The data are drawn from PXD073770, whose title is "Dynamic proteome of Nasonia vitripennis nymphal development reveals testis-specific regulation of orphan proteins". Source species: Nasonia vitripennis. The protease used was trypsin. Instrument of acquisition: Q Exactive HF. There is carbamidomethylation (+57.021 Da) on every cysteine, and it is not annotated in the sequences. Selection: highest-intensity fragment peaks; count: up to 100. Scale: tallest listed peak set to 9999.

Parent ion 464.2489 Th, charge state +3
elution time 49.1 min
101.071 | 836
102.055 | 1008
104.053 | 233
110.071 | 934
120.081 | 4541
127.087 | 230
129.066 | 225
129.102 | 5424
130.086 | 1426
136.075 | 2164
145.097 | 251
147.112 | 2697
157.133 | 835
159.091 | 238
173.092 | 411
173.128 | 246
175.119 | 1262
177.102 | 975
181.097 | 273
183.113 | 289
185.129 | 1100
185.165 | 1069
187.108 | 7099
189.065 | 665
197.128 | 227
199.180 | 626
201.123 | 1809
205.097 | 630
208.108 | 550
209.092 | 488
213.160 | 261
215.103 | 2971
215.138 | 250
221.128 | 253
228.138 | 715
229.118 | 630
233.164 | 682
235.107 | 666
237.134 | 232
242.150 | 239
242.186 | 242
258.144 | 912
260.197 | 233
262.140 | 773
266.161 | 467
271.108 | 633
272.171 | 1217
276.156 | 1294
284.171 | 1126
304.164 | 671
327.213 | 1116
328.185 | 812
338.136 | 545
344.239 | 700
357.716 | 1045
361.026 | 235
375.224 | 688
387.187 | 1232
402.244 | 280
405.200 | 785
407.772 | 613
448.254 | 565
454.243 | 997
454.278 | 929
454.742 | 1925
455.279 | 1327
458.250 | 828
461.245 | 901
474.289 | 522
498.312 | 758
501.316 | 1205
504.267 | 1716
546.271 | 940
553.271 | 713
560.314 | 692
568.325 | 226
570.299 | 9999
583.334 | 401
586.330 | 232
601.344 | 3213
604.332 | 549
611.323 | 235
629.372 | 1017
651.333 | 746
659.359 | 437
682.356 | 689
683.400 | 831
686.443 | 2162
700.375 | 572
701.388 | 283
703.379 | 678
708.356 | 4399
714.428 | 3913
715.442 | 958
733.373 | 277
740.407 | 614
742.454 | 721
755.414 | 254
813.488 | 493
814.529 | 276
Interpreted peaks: {"y1 +K": 147.112, "y2 +E": 276.156, "y3 +E": 405.200, "y4 +V": 504.267, "y5 +F": 651.333, "y6 +G": 708.356, "b3 +RGL": 327.213, "b4 +Q": 455.279, "b4^2": 228.138, "b5 +D": 570.299, "b7 +IG": 740.407, "y1-18": 129.102, "y1-17": 130.086, "y2-18": 258.144, "y3-18": 387.187, "b5-17": 553.271, "prec-18^3": 458.250, "internal-GFV": 304.164, "Imm-Q": 101.071, "Imm-E": 102.055, "Imm-F": 120.081}
Interpretation: RGLQDIGFVEEK - secure
Modified residues: none
Chemical formula: C61H99N17O20
Probably mixed in: DVLFGIHK (2+, m/z 464.77): b2 215.103, y2 284.171, b3 328.185, y4 454.278, y5 601.344, y6 714.428